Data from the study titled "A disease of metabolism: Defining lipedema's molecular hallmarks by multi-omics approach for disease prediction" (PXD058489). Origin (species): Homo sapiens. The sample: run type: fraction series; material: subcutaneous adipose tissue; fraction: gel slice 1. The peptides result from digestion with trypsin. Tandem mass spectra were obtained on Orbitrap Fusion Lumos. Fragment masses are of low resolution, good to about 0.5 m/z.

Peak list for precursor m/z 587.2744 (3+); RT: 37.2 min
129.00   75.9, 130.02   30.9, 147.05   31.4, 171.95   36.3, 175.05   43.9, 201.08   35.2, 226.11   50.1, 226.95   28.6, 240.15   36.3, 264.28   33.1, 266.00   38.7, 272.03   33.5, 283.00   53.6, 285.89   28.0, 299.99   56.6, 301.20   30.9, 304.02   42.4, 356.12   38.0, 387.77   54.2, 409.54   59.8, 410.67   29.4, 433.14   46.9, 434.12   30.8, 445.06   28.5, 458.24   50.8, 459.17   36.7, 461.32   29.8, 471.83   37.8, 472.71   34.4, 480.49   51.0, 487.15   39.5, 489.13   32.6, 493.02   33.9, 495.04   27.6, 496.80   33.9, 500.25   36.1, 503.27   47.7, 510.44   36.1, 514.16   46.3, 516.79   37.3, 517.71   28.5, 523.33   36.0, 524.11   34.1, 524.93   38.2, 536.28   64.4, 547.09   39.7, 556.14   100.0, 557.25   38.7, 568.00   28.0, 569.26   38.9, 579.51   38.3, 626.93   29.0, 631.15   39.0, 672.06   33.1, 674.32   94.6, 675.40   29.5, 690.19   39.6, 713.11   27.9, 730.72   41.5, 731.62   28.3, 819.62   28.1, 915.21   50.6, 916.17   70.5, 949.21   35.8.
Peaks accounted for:
b2 171.95
y1 175.05
a3 272.03
b3 299.99
y2 304.02
y3 433.14
y7++ 458.24
b9++ 471.83
y10++ 631.15
y11++ 674.32
y5 690.19
y12++ 730.72
ID: NGQISSEEPKQEEER, 0.99
Elemental formula: C70H114N22O31; Calculated monoisotopic mass: 1758.8020 Da; Matched intensity: 22%; Cleavages seen: 10 of 14; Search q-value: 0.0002; Taxon: Homo sapiens; Order taken from the database: N1-G2, S6-E8, Q11-E12